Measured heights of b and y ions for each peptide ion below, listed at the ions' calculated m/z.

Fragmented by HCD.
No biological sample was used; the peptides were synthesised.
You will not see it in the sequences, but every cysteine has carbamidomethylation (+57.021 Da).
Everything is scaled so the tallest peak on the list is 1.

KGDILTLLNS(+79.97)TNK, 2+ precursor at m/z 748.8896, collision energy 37
147.1128  0.84 y1; 186.1237  0.24 b2
261.1557  0.54 y2; 301.1506  1.00 b3
362.2034  0.27 y3; 414.2347  0.57 b4
527.3188  0.32 b5; 628.3665  0.24 b6
741.4505  0.49 b7; 854.5346  0.38 b8
970.4605  0.19 y8

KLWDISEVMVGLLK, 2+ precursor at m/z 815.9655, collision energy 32
147.1128  1.00 y1; 242.1863  0.38 b2
260.1969  0.68 y2; 373.2809  0.16 y3
428.2656  0.24 b3; 430.3024  0.65 y4
486.2635  0.08 b8++; 529.3708  0.32 y5
543.2925  0.24 b4; 602.3363  0.05 y11++
629.8287  0.05 b11++; 656.3766  0.16 b5
686.3707  0.03 b12++; 743.4086  0.08 b6
759.4797  0.16 y7; 872.4512  0.16 b7
888.5223  0.11 y8; 971.5197  0.22 b8
975.5543  0.49 y9; 1088.6384  0.27 y10
1102.5602  0.16 b9; 1201.6285  0.05 b10
1203.6653  0.27 y11; 1258.6500  0.22 b11
1371.7341  0.11 b12; 1389.7446  0.35 y12
1484.8181  0.03 b13; 1502.8287  0.11 y13

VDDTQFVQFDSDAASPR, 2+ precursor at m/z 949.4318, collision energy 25
175.1190  0.02 y1; 215.1026  0.04 b2
272.1717  0.31 y2; 330.1296  0.09 b3
359.2037  0.38 y3; 430.2408  0.11 y4
431.1772  0.16 b4; 501.2780  0.16 y5
559.2358  0.25 b5; 616.3049  0.07 y6
703.3369  0.19 y7; 706.3043  0.43 b6
734.3468  0.05 y13++; 784.8706  0.03 y14++
805.3727  0.26 b7; 818.3639  0.36 y8
842.3841  0.01 y15++; 933.4312  0.12 b8
965.4323  0.60 y9; 1080.4996  0.06 b9
1093.4908  1.00 y10; 1192.5593  0.54 y11
1195.5266  0.02 b10; 1339.6277  0.39 y12
1467.6863  0.06 y13; 1539.6598  0.03 b14
1626.6918  0.02 b15